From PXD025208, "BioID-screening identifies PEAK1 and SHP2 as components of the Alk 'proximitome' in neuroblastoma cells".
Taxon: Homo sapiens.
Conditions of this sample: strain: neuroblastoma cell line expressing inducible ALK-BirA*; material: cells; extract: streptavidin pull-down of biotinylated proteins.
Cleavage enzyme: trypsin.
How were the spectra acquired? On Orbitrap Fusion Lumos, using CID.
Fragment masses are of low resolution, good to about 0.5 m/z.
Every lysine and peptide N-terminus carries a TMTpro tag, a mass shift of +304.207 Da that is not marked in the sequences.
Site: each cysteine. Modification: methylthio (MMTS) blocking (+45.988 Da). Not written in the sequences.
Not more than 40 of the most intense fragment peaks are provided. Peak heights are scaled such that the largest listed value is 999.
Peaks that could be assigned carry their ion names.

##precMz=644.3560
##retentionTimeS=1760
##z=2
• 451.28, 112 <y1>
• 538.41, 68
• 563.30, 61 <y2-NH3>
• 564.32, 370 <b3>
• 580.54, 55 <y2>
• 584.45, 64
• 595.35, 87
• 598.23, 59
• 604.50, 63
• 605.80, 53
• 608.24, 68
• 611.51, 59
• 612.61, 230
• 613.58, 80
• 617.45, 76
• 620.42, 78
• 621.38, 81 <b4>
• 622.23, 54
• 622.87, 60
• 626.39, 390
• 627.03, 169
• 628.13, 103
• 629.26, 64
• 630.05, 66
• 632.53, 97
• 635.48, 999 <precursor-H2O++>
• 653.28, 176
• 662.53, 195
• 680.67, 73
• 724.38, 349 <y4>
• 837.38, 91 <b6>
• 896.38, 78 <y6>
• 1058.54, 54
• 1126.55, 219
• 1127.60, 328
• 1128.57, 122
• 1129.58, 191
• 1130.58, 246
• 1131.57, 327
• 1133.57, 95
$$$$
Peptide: SGDGSEK
Probability: 95%
Modifications: only the fixed ones
Chemical formula: C41[13C]14H92N10[15N]4O20
Calculated monoisotopic mass: 1286.6963 Da
Mass error: +0.9 ppm
Matched intensity: 35%
Bonds covered: 5 of 6
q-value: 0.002
Organism: Homo sapiens
Residues the ladder does not order: G2-D3